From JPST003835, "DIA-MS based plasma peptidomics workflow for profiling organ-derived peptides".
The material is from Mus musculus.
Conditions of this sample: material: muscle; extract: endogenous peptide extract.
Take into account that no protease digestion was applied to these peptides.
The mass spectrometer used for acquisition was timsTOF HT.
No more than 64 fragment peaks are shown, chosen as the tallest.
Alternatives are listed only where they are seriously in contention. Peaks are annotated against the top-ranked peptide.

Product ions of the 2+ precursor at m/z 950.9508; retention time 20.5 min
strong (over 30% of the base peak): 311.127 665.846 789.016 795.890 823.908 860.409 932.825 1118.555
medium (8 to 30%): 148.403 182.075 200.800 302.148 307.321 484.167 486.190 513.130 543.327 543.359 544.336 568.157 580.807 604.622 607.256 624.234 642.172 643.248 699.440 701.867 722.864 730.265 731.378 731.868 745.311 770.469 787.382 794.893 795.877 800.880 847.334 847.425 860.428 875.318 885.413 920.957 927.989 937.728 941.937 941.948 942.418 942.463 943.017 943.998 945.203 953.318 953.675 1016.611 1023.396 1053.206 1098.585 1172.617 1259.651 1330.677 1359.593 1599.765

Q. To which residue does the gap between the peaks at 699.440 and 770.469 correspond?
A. The step is 71.029; alanine (A) has residue mass 71.037 and matches it.

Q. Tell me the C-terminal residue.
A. Y = tyrosine.

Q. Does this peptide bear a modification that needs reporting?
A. No, none to report.

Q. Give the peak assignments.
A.
mz,ion
311.127,y2
1599.765,y16
885.413,y18(2+)
302.148,b3
543.327,b5
699.440,b6
770.469,b7
1172.617,b13
1259.651,b14
1330.677,b15
665.846,b15(2+)
731.378,b16(2+)
795.890,b17(2+)
860.409,b18(2+)
624.234,y5-H2O
1098.585,b12-NH3
722.864,b16-NH3(2+)
787.382,b17-NH3(2+)
941.948,parent-H2O(2+)
942.418,parent-NH3(2+)

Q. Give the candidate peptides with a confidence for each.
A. MGIKIRAGGSGSGSAMEEY, 0.99

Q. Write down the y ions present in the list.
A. y2, y16 and y18.

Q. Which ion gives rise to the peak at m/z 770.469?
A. Assignment for m/z 770.469: b7, i.e. the first 7 residues (MGIKIRA), charge 1+.